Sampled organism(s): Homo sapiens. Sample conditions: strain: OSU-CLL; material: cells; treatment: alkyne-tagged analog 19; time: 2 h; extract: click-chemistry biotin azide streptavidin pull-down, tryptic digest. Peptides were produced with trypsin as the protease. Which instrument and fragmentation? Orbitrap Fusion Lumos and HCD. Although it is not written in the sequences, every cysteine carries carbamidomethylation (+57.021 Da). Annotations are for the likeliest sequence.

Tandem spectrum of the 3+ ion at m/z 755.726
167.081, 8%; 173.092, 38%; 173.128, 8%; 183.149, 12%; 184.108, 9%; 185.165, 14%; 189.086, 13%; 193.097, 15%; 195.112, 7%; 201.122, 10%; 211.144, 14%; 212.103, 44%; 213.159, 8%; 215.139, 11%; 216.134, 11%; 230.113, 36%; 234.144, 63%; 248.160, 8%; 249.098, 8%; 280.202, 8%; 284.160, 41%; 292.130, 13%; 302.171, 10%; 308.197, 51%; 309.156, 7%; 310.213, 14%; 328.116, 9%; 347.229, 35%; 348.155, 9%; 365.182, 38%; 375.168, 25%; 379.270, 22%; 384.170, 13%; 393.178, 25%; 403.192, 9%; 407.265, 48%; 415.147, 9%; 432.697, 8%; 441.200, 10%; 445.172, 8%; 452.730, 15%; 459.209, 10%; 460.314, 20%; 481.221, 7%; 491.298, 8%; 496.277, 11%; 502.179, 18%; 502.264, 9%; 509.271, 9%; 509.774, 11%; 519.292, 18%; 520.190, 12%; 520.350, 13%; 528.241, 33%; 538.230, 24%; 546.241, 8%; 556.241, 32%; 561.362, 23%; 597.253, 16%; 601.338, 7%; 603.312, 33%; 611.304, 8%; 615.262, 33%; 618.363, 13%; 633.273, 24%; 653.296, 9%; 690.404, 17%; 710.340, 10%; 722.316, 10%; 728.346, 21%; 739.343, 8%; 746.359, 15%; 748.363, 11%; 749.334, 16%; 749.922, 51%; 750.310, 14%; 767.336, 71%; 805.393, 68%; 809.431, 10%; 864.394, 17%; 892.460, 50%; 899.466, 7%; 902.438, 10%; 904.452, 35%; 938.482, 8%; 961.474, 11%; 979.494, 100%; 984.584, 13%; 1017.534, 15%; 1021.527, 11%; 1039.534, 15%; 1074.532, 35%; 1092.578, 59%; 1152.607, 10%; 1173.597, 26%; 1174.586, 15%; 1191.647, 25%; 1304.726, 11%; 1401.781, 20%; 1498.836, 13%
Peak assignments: y2 = 234.14 | y3 = 347.23 | y4 = 460.31 | y5 = 561.36 | y6 = 690.40 | y8 = 892.46 | y9 = 979.49 | y10 = 1092.58 | y11 = 1191.65 | y12 = 1304.73 | y13 = 1401.78 | y14 = 1498.84 | y14 2+ = 749.92 | b2 = 173.09 | b3 = 230.11 | b4 = 393.18 | b5 = 556.24 | b6 = 653.30 | b7 = 767.34 | b8 = 864.39 | b10 = 1074.53 | b11 = 1173.60 | y2-H2O = 216.13 | y9-H2O = 961.47 | b3-H2O = 212.10 | b4-H2O = 375.17 | b5-H2O = 538.23 | b7-H2O = 749.33 | b7-NH3 = 750.31 | a4 = 365.18 | a7 = 739.34 | internal-LS-CO = 173.13 | internal-PL-CO = 183.15 | internal-LV-CO = 185.17 | internal-PP = 195.11 | internal-LS = 201.12 | internal-PL = 211.14 | internal-LV = 213.16 | internal-TL = 215.14 | internal-AGY = 292.13 | internal-PPL = 308.20 | internal-PNP = 309.16 | internal-PLV = 310.21 | internal-PPLV = 407.27 | internal-DETL = 459.21 | internal-PNPPL = 519.29 | internal-PPLVL = 520.35 | internal-PNPPLV = 618.36
Top hit: TAGYYPNPPLVLSSDETLISK, high, 99%
Bond coverage: 17 of 20 | Protein match: 5'-nucleotidase domain-containing protein 1 (NT5DC1, Q5TFE4) | Position in protein: 435-455 | Species: Homo sapiens | Observed mass: 2264.156 Da